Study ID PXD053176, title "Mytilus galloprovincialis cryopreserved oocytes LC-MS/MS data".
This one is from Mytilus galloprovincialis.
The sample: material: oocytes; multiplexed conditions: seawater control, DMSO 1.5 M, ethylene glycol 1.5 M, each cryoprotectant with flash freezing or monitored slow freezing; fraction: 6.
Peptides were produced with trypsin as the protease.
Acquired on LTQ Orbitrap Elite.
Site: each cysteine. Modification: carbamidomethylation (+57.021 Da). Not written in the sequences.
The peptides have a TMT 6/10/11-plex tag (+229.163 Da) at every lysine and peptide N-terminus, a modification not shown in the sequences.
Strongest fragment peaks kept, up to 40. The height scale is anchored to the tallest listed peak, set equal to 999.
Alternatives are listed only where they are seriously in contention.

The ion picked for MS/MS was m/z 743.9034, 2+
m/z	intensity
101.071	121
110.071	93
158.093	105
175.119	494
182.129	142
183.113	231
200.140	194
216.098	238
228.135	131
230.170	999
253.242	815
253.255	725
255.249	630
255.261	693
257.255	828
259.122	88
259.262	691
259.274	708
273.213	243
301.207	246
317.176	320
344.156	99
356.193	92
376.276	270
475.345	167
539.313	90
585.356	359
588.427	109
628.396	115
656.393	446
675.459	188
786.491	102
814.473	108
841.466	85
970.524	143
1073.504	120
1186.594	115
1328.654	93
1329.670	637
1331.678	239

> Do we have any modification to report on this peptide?
No modifications to list.

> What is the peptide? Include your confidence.
ALGNAWQVQDR [confident, 99%]

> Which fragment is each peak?
175.119 [y1], 1073.504 [y9], 1186.594 [y10], 301.207 [b1], 585.356 [b4], 656.393 [b5], 970.524 [b7], 158.093 [y1-NH3], 273.213 [a1], 628.396 [a5], 101.071 [Q immonium], 230.170 [intact tag]